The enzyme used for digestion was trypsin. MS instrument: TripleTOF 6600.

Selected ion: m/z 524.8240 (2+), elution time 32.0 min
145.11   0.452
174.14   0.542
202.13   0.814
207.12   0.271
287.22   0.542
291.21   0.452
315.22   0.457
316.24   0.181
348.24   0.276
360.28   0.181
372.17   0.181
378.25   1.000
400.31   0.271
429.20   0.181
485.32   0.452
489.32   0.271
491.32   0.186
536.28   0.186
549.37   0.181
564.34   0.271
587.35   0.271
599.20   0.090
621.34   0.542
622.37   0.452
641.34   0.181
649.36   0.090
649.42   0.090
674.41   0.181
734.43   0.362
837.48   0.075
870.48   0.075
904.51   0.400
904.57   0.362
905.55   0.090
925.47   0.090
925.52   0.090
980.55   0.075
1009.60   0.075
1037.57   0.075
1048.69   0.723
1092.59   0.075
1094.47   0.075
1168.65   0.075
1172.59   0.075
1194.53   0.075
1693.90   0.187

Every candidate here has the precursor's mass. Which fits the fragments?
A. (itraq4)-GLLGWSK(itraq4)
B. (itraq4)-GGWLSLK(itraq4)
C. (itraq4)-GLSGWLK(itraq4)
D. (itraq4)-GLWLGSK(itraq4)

Option A: (itraq4)-GLLGWSK(itraq4). Totals of matched b and y ions: 8 for A, 2 for B, 4 for C and 5 for D.

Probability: 99%
Matched peaks:
  291.21 y1
  378.25 y2
  564.34 y3
  621.34 y4
  734.43 y5
  202.13 b1
  315.22 b2
  485.32 b4
  174.14 a1
  287.22 a2
  145.11 cleaved tag